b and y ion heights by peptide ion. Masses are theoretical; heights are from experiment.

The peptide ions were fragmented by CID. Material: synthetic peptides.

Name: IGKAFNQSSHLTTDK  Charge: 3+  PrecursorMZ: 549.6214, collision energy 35
171.113 1 b2+
182.097 1 y3++
185.626 1 b4++
232.621 1 y4++
259.160 1 b5++
262.140 4 y2+
289.163 1 y5++
299.208 8 b3+
316.182 1 b6++
357.693 9 y6++
363.187 6 y3+
370.245 13 b4+
380.211 2 b7++
401.209 7 y7++
423.727 3 b8++
444.725 8 y8++
464.235 15 y4+
467.243 3 b9++
508.754 3 y9++
517.313 9 b5+
535.773 10 b10++
565.775 8 y10++
577.319 16 y5+
592.315 5 b11++
631.356 6 b6+
639.310 42 y11++
642.838 7 b12++
674.828 100 y12++
693.362 2 b13++
714.378 14 y6+
738.876 23 y13++
750.876 28 b14++
759.415 16 b7+
767.386 69 y14++
801.410 14 y7+
846.447 2 b8+
888.442 13 y8+
933.479 3 b9+
1016.501 2 y9+
1070.538 1 b10+
1130.544 1 y10+
1183.622 1 b11+
1277.612 1 y11+
1348.649 1 y12+

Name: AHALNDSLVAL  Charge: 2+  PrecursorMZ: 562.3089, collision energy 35
203.139 16 y2+
209.103 1 b2+
280.140 1 b3+
302.207 4 y3+
355.167 1 b7++
393.224 1 b4+
411.709 2 b8++
415.292 1 y4+
461.243 40 b9++
496.762 100 b10++
502.324 1 y5+
507.267 1 b5+
617.350 1 y6+
622.294 1 b6+
709.326 1 b7+
731.393 1 y7+
822.410 12 b8+
844.477 1 y8+
921.479 49 b9+
992.516 7 b10+

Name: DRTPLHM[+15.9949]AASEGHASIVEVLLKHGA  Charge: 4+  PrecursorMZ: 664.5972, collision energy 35
187.095 2 b3++
213.471 3 y6+++
240.798 3 b6+++
246.494 3 y7+++
263.161 3 y5++
272.135 4 b2+
284.135 22 y3+
289.508 4 y8+++
292.164 1 b5++
313.489 4 b8+++
322.531 2 y9+++
337.168 3 b9+++
360.693 29 b6++
366.178 2 b10+++
369.237 6 y7++
373.183 6 b3+
389.236 7 y11+++
409.193 3 b11+++
412.230 22 y4+
412.915 17 y12+++
428.200 11 b12+++
433.758 3 y8++
434.211 35 b7++
458.602 17 y13+++
469.729 23 b8++
470.236 16 b4+
473.886 27 b13+++
483.293 11 y9++
497.565 32 b14+++
505.248 25 b9++
520.623 83 y15+++
526.576 83 b15+++
539.835 18 y10++
548.764 24 b10++
549.634 18 y16+++
564.270 40 b16+++
573.313 30 y17+++
583.320 67 b5+
583.351 67 y11++
597.293 46 b17+++
613.285 33 b11++
638.398 74 y6+
640.307 100 b18+++
641.796 61 b12++
673.330 17 b19+++
687.399 8 y13++
691.690 8 y20+++
710.325 19 b13++
715.909 29 y14++
720.379 35 b6+
729.384 32 y21+++
737.467 29 y7+
748.720 20 b21+++
761.735 33 y22+++
780.431 37 y15++
789.360 51 b15++
791.418 22 b22+++
795.418 17 y23+++
823.947 63 y16++
845.902 29 b16++
847.452 17 y24+++
856.111 28 b24+++
859.465 49 y17++
866.509 37 y8+
867.414 40 b7+
894.984 63 y18++
895.436 63 b17++
938.451 10 b8+
959.957 42 b18++
965.578 24 y9+
968.501 32 y19++
1009.488 29 b9+
1009.492 29 b19++
1066.034 7 b20++
1078.662 5 y10+
1093.573 5 y21++
1096.520 1 b10+
1122.576 7 b21++
1165.694 7 y11+
1192.623 2 y23++
1225.563 1 b11+
1236.731 2 y12+
1282.584 2 b12+
1283.663 1 b24++
1373.790 1 y13+
1419.643 1 b13+
1646.886 1 y16+